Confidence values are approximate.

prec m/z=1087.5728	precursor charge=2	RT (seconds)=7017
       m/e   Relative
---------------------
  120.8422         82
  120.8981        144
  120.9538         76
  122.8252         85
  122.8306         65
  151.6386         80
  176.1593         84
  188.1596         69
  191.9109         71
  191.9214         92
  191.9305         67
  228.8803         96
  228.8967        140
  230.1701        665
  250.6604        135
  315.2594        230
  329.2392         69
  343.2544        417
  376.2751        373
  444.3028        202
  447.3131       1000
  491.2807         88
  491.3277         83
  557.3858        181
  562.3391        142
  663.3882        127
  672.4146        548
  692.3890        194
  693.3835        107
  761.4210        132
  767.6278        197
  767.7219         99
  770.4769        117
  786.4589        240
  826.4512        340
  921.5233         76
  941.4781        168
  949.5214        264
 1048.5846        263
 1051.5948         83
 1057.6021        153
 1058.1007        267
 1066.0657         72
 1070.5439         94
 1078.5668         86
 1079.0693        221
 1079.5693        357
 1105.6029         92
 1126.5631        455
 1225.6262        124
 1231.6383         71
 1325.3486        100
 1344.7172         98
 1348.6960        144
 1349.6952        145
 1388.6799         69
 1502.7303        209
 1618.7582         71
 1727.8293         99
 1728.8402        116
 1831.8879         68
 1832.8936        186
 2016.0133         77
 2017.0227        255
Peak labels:
- y1, 376.2751
- y2, 447.3131
- y3, 562.3391
- y4, 663.3882
- y5, 826.4512
- y6, 941.4781
- y8, 1126.5631
- y9, 1225.6262
- y10, 1388.6799
- y11, 1502.7303
- y14, 1831.8879
- b1, 343.2544
- b2, 444.3028
- b3, 557.3858
- b4, 672.4146
- b5, 786.4589
- b6, 949.5214
- b7, 1048.5846
- b8, 1105.6029
- b10, 1348.6960
- b13, 1727.8293
- a1, 315.2594
- a6, 921.5233
- parent-H2O 2+, 1078.5668
- parent-NH3 2+, 1079.0693
- intact tag, 230.1701
- parent-NH3 2+ iso1, 1079.5693
- b10 iso1, 1349.6952
- b13 iso1, 1728.8402
Peptide call: [TMT6plex]-ITLDNYVGQDYTDAK[TMT6plex]
Assignment confidence: high
Not ruled out: none close
Mods: a TMT 6/10/11-plex tag on the N-terminus and a TMT 6/10/11-plex tag on K15 | Formula: C91[13C]8H154N20[15N]2O32 | Calculated monoisotopic mass: 2173.1309 Da | Mass error: +0.1 ppm | Share of listed intensity explained: 66% | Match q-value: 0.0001 | Observed mass: 2173.131 Da | Residues whose order the peaks leave open: none

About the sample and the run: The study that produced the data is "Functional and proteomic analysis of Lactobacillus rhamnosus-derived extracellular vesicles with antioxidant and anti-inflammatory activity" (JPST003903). The origin of the sample is Lacticaseibacillus rhamnosus. Experimental condition: strain: BS-Pro-8 (KCTC 15876BP); material: bacterial vesicles (extracellular vesicles and cell-derived vesicles, pooled); method: TMT 6-plex, nano-LC C18, Orbitrap Exploris 480; tmt channels: extracellular vesicles and cell-derived vesicles. The enzyme used for digestion was trypsin. The fragmentation method was HCD.